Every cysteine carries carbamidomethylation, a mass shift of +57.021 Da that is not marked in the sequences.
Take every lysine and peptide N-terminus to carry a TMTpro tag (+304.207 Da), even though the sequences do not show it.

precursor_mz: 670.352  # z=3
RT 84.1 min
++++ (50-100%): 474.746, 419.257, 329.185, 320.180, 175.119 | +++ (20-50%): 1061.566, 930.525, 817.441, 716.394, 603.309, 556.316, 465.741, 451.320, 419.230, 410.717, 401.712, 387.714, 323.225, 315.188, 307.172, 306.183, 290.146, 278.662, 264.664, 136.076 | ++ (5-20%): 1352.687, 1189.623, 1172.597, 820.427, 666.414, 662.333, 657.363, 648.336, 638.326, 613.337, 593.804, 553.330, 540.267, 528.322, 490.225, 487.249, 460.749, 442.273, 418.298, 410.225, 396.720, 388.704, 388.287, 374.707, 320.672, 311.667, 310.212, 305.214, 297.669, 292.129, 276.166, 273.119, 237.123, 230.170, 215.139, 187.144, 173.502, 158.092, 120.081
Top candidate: NHTYQMLTLLAEDR
Conf.: secure
Alternatives: none
PTMs: only the fixed ones | Calculated mass: 2008.0373 Da | Explained intensity: 68% | Bond coverage: 12 of 13 | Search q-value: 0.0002 | Source protein: FHF complex subunit HOOK-interacting protein 1B (Fhip1b, Q66H54) | Location: 71-84 | Organism: Rattus norvegicus | Neutral mass: 2008.034 Da | Residues the ladder does not order: A11-E12
Peak labels:
474.746: b5++
320.180: b3-H2O++
329.185: b3++
175.119: y1
419.257: b1
278.662: b2++
817.441: y7
930.525: y8
1061.566: y9
556.316: b2
603.309: y5
401.712: b4-H2O++
465.741: b5-H2O++
136.076: immonium Y
290.146: y2
410.717: b4++
716.394: y6
305.214: cleaved tag
490.225: y4
1189.623: y10
540.267: b6++
1172.597: y10-NH3
657.363: b3
1352.687: y11
292.129: int. YQ
638.326: b8-H2O++
320.672: b3-NH3++
215.139: int. LT
273.119: y2-NH3
528.322: a2
820.427: b4
158.092: y1-NH3
187.144: int. LT-CO

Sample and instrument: The origin of the sample is Rattus norvegicus. The sample: material: whole brain. The peptides result from digestion with trypsin. How were the spectra acquired? On Orbitrap Fusion, using HCD.